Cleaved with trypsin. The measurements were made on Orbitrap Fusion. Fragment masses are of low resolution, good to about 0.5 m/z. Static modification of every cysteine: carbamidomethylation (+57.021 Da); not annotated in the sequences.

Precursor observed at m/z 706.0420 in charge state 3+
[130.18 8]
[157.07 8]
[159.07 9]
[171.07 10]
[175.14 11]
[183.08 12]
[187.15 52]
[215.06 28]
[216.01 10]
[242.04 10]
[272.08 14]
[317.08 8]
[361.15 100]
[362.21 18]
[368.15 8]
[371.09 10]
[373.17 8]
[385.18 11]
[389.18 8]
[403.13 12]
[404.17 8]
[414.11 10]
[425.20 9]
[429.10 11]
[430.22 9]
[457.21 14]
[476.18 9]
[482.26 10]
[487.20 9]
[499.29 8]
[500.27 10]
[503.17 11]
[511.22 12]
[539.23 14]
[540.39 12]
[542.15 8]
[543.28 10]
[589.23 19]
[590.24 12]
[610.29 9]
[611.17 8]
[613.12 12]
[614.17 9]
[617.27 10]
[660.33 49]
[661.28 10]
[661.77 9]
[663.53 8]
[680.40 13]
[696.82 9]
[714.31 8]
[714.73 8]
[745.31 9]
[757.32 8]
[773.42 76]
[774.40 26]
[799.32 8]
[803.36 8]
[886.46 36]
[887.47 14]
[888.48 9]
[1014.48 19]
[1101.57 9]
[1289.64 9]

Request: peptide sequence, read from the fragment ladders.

In neutral form, the 3+ precursor at m/z 706.0420 has a mass of 2115.104 Da.

y series, C-terminal end first, starting from the mass of water plus a proton (19.018):
y1 175.14: +156.12 = R
y2 361.15: +186.01 = W
y3 476.18: +115.03 = D
y4 589.23: +113.05 = L/I
y5 660.33: +71.10 = A
y6 773.42: +113.09 = L/I
y7 886.46: +113.04 = L/I
y8 1014.48: +128.02 = K/Q
y9 1101.57: +87.09 = S
y11 1289.64: +188.07 = a gap that may be G + M, or S + T (this step gives no order)
Difference between MH+ and the last y ion: 826.47 = a gap, left open

With a proton (1.007) as the starting point, the b ladder from the N-terminus reads:
b2 215.06: +214.05 = a gap that may be D + V, or L/I + T (this step gives no order)
b4 457.21: +242.15 = a gap that may be E + L/I, or K/Q + N (this step gives no order)
b5 617.27: +160.06 = C(+57.02)
b6 714.31: +97.04 = P

Across the two ladders, b 714.31 to the complement of y 1289.64: 113.17 = L/I

Sequence with mass gaps: <214.05><242.15>CPL<188.07>S(K/Q)LLALDWR. L is written for L/I.

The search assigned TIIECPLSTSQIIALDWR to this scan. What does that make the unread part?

TI accounts for the 214.05 gap (calc. 214.132).
IE accounts for the 242.15 gap (calc. 242.127).
ST accounts for the 188.07 gap (calc. 188.080).
Total: 2115.103 Da calculated, 2115.104 Da from the precursor.

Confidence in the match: very strong
Ion assignments:
- y1, 175.14
- y2, 361.15
- y3, 476.18
- y4, 589.23
- y5, 660.33
- y6, 773.42
- y7, 886.46
- y8, 1014.48
- y9, 1101.57
- y11, 1289.64
- b2, 215.06
- b4, 457.21
- b5, 617.27
- b6, 714.31
- y1-H2O, 157.07
- b9-H2O++, 499.29
- b12-H2O++, 663.53
- a2, 187.15
- a7, 799.32
- imm(W), 159.07
- y2 iso1, 362.21
- y5 iso1, 661.28
- y6 iso1, 774.40
- y7 iso1, 887.47